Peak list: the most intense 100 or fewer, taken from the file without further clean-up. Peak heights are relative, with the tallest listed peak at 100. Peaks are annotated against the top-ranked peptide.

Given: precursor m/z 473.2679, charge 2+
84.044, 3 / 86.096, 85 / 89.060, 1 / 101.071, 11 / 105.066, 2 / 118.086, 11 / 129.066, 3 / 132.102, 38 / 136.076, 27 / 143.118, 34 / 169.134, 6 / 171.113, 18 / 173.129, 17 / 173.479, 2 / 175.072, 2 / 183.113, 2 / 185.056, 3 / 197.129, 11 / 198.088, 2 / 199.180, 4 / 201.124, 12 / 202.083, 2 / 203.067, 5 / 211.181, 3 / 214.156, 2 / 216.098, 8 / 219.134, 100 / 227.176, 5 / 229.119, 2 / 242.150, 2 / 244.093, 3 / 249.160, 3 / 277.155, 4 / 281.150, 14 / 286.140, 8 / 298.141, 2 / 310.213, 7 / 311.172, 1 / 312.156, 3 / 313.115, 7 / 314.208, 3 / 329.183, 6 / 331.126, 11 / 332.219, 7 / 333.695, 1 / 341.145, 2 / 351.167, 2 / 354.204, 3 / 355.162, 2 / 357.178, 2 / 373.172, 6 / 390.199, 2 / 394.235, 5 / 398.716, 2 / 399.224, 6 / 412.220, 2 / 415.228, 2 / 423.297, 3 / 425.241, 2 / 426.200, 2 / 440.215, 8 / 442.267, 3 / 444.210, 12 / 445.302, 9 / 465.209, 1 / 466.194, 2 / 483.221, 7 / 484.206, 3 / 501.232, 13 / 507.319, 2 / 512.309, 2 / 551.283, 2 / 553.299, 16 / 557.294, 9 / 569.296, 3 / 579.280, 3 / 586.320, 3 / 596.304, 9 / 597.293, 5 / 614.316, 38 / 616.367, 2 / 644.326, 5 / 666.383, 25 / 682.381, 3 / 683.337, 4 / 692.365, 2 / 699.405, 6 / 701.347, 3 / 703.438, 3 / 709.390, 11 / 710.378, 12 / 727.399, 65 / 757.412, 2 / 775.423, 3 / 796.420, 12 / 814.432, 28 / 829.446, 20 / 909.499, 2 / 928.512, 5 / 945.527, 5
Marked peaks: 84.044 immonium Q-NH3 | 86.096 immonium L/I | 101.071 immonium Q | 132.102 y(1) | 143.118 a(2) | 171.113 b(2) | 175.072 internal-DS-CO | 185.056 internal-DS-H2O | 198.088 internal-SQ-H2O | 199.180 internal-LI-CO | 201.124 y(2)-H2O | 203.067 internal-DS | 214.156 internal-QL-CO | 216.098 internal-SQ | 219.134 y(2) | 227.176 internal-LI | 229.119 internal-LD | 242.150 internal-QL | 286.140 b(3) | 311.172 internal-SQL-H2O | 313.115 internal-DSQ-H2O | 314.208 y(3)-H2O | 329.183 internal-SQL | 331.126 internal-DSQ | 332.219 y(3) | 355.162 b(4)-H2O | 373.172 b(4) | 442.267 internal-SQLI | 444.210 internal-LDSQ | 445.302 y(4) | 483.221 b(5)-H2O | 484.206 b(5)-NH3 | 501.232 b(5) | 586.320 a(6) | 596.304 b(6)-H2O | 597.293 b(6)-NH3 | 614.316 b(6) | 699.405 a(7) | 709.390 b(7)-H2O | 710.378 b(7)-NH3 | 727.399 b(7) | 757.412 y(7)-H2O | 775.423 y(7) | 796.420 b(8)-H2O | 814.432 b(8) | 945.527 precursor
Leading candidate: GLDSQLISL
Assignment confidence: 99%
Lower-ranked matches: none
Explained intensity: 69%
Bond coverage: 7 of 8
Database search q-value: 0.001
From protein: REST corepressor 2 (RCOR2, Q8IZ40)
Position in protein: 286-294
Neutral mass: 944.521 Da

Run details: The sample material stems from Homo sapiens. Experimental condition: run type: fraction series; strain: SK-N-MC expressing HLA-A*02:01; material: cells; health: Ewing sarcoma; treatment: untreated; extract: HLA class I peptides (bb7.2 immunoprecipitation); fraction: 7. Enzyme field: none; sample not digested. Instrument | Orbitrap Fusion.